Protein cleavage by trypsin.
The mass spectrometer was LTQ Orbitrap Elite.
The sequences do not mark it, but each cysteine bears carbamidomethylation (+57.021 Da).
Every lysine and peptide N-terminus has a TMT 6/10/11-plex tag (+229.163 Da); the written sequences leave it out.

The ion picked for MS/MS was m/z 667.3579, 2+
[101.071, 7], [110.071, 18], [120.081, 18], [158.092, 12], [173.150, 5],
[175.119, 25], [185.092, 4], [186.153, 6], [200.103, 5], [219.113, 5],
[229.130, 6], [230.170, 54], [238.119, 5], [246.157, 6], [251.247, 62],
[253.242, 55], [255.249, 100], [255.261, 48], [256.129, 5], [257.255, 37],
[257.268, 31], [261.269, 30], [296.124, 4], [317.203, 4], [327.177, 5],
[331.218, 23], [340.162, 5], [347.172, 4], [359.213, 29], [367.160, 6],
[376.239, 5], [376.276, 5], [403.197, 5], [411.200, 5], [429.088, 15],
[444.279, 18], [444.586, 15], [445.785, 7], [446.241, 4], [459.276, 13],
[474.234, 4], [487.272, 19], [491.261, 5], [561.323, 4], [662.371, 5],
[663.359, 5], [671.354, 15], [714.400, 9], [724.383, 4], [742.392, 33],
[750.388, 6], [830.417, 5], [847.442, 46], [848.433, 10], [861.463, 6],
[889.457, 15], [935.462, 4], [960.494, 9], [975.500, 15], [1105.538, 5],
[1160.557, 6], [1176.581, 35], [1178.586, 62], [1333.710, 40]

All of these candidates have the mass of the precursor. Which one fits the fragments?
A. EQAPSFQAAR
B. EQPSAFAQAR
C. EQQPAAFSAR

B, EQPSAFAQAR. Matched b and y ions: 8 for A, 12 for B and 6 for C.

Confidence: very strong
Fragment assignments:
m/z 175.119: y_1 +R
m/z 246.157: y_2 +A
m/z 663.359: y_6
m/z 750.388: y_7 +S
m/z 847.442: y_8 +P
m/z 975.500: y_9 +Q
m/z 359.213: b_1 +E
m/z 487.272: b_2 +Q
m/z 671.354: b_4 +PS
m/z 742.392: b_5 +A
m/z 889.457: b_6 +F
m/z 960.494: b_7 +A
m/z 158.092: y_1-NH3
m/z 229.130: y_2-NH3
m/z 830.417: y_8-NH3
m/z 724.383: b_5-H2O
m/z 331.218: a_1
m/z 459.276: a_2
m/z 714.400: a_5
m/z 861.463: a_6
m/z 1333.710: precursor
m/z 238.119: int. PSA-H2O
m/z 256.129: int. PSA
m/z 347.172: int. FAQ
m/z 403.197: int. PSAF
m/z 474.234: int. PSAFA
m/z 101.071: imm(Q)
m/z 120.081: imm(F)
m/z 230.170: whole tag